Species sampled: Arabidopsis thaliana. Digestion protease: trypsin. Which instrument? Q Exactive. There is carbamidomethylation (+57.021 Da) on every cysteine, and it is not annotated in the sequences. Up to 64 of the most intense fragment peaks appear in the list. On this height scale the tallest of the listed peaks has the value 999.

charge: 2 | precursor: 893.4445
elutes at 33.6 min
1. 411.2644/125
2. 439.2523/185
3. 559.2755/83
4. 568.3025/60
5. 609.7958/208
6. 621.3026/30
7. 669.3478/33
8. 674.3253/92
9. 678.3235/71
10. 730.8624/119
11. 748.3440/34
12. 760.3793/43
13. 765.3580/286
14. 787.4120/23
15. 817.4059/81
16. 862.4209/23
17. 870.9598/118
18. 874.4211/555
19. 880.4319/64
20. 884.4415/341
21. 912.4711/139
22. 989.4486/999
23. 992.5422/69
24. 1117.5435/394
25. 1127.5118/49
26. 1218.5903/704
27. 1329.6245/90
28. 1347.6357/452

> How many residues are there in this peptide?
16 residues.

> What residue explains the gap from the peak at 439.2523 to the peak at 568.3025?
The residue matching the gap of 129.0502 is glutamate (E), residue mass 129.0426.

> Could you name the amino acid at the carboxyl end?
Arginine, R.

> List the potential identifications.
  [Gln->pyro-Glu]-QTLLETKDGGSTWNPR (confidence 99%)

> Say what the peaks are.
mz,ion
411.2644,a4
439.2523,b4
559.2755,y10²⁺
568.3025,b5
609.7958,y11²⁺
669.3478,b6
674.3253,y12²⁺
730.8624,y13²⁺
760.3793,y6
787.4120,y14²⁺
817.4059,y7
874.4211,y8
884.4415,p-H2O²⁺
912.4711,b8
989.4486,y9
1117.5435,y10
1218.5903,y11
1329.6245,y12-H2O
1347.6357,y12

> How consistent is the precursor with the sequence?
Since the calculated m/z is 893.4419, the error works out to +2.9 ppm.

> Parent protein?
Photosystem II stability/assembly factor HCF136, chloroplastic (HCF136, O82660), residues 118 to 133; it is shared, with other genes numbering 3.

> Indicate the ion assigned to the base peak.
Assignment for m/z 989.4486: y9, i.e. the last 9 residues (DGGSTWNPR), charge 1+.